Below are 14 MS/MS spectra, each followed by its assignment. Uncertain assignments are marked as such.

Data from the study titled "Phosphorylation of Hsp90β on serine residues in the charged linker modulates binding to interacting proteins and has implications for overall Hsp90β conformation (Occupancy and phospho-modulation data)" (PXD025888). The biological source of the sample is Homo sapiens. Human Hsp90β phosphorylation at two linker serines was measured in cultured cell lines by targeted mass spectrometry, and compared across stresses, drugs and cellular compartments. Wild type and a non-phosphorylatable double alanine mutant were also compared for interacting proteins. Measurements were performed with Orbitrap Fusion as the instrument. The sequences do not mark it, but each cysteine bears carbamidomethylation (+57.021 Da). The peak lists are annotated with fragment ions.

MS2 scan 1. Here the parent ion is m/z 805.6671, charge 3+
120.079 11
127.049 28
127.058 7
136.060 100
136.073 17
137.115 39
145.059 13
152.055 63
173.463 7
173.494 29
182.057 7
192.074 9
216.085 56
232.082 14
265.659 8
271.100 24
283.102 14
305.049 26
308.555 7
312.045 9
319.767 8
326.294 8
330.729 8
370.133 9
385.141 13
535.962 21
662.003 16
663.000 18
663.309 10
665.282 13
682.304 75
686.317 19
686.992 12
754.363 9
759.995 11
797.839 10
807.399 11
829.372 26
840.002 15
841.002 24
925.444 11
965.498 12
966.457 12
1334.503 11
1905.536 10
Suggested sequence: no peptide assigned

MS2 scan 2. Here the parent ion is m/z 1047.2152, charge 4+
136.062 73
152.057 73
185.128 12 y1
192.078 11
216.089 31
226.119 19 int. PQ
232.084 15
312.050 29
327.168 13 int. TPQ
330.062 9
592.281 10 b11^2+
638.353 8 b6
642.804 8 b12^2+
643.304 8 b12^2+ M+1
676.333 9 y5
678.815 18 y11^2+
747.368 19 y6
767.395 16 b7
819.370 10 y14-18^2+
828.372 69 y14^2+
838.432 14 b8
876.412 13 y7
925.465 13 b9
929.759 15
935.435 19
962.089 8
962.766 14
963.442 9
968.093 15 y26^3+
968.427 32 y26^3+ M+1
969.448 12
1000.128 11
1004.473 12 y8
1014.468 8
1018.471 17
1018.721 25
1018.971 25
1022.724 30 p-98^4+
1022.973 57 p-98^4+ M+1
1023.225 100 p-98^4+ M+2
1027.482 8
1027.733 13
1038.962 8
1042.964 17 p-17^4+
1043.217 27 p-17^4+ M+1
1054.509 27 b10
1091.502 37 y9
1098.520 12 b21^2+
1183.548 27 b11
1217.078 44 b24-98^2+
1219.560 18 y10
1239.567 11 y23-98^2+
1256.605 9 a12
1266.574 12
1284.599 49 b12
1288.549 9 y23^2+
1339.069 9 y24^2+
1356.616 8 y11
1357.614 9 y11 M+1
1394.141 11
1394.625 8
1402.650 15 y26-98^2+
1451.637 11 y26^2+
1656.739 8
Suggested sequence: TDR(+10.01)VGVEASEETPQTSSSSAR(+10.01)PGT(+79.97)PSDHQSQEASQFER(+10.01) [uncertain]; else TDR(+10.01)VGVEASEETPQTSSS(+79.97)SAR(+10.01)PGTPSDHQSQEASQFER(+10.01) [outside chance]; else TDR(+10.01)VGVEASEETPQTSS(+79.97)SSAR(+10.01)PGTPSDHQSQEASQFER(+10.01) [outside chance]; else TDR(+10.01)VGVEASEETPQTS(+79.97)SSSAR(+10.01)PGTPSDHQSQEASQFER(+10.01) [outside chance]

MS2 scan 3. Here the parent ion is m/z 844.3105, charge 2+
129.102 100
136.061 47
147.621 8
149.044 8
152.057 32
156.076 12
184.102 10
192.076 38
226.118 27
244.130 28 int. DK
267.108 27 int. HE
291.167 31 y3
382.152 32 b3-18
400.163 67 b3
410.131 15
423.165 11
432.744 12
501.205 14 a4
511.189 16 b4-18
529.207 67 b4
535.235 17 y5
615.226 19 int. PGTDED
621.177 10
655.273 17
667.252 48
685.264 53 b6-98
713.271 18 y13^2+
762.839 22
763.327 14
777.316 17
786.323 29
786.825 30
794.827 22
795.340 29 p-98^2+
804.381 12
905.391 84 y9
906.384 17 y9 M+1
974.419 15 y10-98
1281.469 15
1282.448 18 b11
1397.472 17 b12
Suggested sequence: FDHESS(+79.97)PGTDEDKSG [probable]; else FDHES(+79.97)SPGTDEDKSG [outside chance]
Matched intensity: 51%

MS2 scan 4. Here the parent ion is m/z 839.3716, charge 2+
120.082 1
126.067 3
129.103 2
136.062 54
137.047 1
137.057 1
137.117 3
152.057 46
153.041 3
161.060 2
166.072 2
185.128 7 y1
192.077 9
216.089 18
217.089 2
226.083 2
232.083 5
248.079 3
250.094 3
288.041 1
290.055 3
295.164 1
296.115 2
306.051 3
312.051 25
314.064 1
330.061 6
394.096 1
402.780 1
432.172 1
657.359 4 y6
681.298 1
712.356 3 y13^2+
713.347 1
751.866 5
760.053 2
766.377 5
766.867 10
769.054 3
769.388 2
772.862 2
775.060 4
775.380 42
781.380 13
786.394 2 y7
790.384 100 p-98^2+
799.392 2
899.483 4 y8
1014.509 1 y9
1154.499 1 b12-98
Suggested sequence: S(+79.97)SGGR(+10.01)EDLESSGLQR(+10.01) [favoured]; else SS(+79.97)GGR(+10.01)EDLESSGLQR(+10.01) [outside chance]

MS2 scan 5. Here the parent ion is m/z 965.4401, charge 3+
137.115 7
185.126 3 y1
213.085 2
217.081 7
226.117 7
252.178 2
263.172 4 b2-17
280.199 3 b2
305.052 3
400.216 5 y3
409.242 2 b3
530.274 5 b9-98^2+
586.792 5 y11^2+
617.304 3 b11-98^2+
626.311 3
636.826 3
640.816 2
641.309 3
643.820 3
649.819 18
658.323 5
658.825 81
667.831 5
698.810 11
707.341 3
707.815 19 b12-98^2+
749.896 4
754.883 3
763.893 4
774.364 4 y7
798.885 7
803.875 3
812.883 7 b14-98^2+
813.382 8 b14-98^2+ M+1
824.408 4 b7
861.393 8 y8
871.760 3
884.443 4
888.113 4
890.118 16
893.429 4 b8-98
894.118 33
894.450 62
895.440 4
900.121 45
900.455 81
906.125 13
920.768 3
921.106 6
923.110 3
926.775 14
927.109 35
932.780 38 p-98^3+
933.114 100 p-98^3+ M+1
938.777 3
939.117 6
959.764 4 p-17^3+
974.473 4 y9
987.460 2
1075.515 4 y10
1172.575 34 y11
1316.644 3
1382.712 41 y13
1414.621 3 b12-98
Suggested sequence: LR(+10.01)EQGTES(+79.97)R(+10.01)SST(+79.97)PLPTISSSAENTR(+10.01) [favoured]; else LR(+10.01)EQGTESR(+10.01)S(+79.97)ST(+79.97)PLPTISSSAENTR(+10.01) [outside chance]; else LR(+10.01)EQGTESR(+10.01)SS(+79.97)T(+79.97)PLPTISSSAENTR(+10.01) [outside chance]; else LR(+10.01)EQGTES(+79.97)R(+10.01)S(+79.97)STPLPTISSSAENTR(+10.01) [outside chance]

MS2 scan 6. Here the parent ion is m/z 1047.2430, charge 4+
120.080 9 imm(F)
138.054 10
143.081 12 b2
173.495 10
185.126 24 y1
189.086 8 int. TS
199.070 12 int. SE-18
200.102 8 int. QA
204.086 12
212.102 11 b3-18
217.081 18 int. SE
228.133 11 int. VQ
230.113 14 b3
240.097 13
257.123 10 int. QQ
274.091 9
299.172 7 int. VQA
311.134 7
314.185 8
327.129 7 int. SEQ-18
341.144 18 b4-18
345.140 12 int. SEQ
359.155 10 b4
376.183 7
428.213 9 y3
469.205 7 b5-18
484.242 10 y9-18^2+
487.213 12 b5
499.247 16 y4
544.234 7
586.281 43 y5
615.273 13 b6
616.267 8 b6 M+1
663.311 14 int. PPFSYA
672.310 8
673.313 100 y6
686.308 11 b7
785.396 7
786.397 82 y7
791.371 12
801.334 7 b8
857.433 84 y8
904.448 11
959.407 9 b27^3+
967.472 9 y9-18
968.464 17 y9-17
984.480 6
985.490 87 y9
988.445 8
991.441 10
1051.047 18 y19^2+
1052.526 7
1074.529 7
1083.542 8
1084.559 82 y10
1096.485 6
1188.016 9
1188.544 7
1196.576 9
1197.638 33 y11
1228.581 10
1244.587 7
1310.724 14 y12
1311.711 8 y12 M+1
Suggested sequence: AASEQQADTSGGDS(+79.97)PK(+8.01)DESK(+8.01)PPFSYAQLIVQAISSAQDR(+10.01) [favoured]; else AASEQQADTS(+79.97)GGDSPK(+8.01)DESK(+8.01)PPFSYAQLIVQAISSAQDR(+10.01) [outside chance]; else AASEQQADTSGGDSPK(+8.01)DES(+79.97)K(+8.01)PPFSYAQLIVQAISSAQDR(+10.01) [outside chance]

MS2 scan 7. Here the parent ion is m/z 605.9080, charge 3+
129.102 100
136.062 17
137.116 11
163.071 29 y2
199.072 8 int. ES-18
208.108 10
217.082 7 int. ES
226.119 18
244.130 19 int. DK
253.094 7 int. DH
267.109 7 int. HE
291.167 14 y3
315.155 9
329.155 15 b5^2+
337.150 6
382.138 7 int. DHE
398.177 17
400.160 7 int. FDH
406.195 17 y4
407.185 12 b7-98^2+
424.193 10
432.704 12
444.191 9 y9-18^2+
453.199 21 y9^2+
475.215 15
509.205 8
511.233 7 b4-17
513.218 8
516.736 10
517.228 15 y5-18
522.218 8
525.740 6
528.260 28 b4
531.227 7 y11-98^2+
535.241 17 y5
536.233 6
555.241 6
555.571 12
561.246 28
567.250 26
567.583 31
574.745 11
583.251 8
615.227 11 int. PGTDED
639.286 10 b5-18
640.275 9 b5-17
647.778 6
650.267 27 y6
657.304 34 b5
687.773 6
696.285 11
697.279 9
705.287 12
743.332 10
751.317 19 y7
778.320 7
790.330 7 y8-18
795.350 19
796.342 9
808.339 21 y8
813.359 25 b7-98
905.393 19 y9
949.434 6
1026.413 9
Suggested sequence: KFDHESS(+79.97)PGTDEDKSG [uncertain]; else KFDHES(+79.97)SPGTDEDKSG [uncertain]

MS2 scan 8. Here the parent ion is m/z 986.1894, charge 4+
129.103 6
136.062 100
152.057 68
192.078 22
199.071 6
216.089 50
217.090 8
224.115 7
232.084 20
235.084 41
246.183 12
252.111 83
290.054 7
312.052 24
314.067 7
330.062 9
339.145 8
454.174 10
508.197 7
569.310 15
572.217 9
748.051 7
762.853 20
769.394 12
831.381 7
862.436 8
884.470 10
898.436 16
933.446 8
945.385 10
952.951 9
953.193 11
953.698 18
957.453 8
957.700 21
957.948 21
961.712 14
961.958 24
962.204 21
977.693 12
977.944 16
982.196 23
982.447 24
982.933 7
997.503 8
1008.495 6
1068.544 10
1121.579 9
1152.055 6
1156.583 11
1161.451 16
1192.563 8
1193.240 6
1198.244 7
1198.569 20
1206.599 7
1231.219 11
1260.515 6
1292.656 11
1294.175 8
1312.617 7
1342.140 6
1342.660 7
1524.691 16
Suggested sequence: not identified

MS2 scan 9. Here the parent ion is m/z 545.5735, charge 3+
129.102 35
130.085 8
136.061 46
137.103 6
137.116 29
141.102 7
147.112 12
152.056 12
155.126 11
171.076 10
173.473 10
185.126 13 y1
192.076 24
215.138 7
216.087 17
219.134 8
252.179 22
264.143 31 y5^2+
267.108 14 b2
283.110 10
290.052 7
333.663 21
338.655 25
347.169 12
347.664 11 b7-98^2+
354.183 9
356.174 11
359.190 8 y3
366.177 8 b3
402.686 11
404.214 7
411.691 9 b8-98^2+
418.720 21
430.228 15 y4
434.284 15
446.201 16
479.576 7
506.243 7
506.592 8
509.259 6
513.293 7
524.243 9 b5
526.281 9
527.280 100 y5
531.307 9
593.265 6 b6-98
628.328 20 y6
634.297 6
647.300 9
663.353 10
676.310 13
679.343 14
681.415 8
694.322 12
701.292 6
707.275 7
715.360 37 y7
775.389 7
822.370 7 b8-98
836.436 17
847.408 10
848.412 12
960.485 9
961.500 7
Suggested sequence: HEVSAS(+79.97)TQSTPASSR(+10.01) [favoured]; else HEVSAST(+79.97)QSTPASSR(+10.01) [outside chance]; else HEVS(+79.97)ASTQSTPASSR(+10.01) [outside chance]

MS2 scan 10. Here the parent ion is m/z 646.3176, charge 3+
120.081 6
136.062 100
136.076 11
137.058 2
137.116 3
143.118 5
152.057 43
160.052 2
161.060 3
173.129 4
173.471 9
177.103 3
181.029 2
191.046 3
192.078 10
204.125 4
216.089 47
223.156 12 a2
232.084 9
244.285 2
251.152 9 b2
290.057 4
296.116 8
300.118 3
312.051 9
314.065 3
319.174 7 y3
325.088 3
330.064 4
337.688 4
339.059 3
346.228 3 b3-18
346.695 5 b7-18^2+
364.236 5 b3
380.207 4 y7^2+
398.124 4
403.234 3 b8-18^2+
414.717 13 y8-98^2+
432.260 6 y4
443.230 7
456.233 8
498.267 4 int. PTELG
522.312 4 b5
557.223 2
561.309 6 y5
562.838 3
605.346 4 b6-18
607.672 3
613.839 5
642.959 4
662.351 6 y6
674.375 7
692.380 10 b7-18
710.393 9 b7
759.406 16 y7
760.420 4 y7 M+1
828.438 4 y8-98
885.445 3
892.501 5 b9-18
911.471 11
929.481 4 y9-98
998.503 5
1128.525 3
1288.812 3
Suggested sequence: HIISATSLSTS(+79.97)PTELGSR [probable]
Matched intensity: 28%

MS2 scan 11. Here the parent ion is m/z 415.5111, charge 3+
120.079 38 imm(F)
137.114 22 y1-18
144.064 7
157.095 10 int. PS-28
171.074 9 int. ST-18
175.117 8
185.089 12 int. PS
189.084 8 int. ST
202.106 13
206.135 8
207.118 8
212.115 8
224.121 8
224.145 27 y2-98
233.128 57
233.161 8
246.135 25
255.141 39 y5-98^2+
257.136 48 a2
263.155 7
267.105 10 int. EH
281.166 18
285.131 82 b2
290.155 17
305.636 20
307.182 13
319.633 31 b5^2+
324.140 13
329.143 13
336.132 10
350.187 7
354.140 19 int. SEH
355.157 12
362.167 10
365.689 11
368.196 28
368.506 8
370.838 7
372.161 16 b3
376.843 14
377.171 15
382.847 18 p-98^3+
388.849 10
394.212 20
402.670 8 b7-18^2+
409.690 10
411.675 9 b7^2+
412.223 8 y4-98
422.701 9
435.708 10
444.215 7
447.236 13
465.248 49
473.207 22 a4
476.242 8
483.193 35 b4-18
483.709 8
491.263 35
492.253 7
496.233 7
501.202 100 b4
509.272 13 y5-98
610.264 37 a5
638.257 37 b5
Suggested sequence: HFSEHPSTS(+79.97)K(+8.01) [uncertain]; else HFSEHPS(+79.97)TSK(+8.01) [outside chance]; else HFSEHPST(+79.97)SK(+8.01) [outside chance]

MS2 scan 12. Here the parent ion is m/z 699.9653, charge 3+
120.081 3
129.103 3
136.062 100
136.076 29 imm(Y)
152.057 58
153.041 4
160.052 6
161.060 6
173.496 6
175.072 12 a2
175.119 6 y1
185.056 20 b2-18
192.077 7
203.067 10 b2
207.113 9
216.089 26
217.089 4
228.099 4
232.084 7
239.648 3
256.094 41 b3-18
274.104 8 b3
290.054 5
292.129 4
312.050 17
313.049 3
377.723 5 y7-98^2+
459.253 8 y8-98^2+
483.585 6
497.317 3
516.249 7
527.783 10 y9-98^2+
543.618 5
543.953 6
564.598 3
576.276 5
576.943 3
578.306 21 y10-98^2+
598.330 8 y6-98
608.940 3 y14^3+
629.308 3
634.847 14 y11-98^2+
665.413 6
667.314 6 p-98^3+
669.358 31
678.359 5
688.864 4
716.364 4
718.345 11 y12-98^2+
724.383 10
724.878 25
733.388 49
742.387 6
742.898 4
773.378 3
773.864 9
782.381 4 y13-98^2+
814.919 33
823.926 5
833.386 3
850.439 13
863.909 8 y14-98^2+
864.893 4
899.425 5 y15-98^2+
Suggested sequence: DSAYQS(+79.97)ITHYRPVS(+79.97)ASR [uncertain]; else DSAYQS(+79.97)ITHYRPVSAS(+79.97)R [outside chance]

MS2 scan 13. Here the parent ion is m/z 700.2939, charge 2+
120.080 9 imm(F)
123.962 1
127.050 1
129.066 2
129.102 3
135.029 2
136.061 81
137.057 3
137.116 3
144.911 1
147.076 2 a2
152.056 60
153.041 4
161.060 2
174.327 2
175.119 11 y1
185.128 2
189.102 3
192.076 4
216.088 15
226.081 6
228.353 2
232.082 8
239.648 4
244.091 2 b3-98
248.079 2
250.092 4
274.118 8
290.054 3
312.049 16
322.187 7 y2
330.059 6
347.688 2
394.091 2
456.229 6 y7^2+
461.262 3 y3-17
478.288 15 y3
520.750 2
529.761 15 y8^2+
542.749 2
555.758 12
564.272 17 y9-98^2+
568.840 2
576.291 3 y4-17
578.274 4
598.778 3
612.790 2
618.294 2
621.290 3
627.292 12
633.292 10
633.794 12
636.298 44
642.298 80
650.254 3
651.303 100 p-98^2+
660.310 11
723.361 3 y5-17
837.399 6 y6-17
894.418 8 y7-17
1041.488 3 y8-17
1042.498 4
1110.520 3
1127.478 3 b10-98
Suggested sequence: SSS(+79.97)FGNFDRFR [probable]; else S(+79.97)SSFGNFDRFR [outside chance]
Matched intensity: 31%

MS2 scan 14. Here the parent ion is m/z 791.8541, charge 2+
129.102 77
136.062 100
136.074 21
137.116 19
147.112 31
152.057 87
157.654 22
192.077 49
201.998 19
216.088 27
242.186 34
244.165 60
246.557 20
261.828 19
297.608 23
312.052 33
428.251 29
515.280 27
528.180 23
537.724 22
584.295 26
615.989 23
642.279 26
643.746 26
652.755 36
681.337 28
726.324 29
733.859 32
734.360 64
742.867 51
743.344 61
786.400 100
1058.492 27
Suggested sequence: no reliable match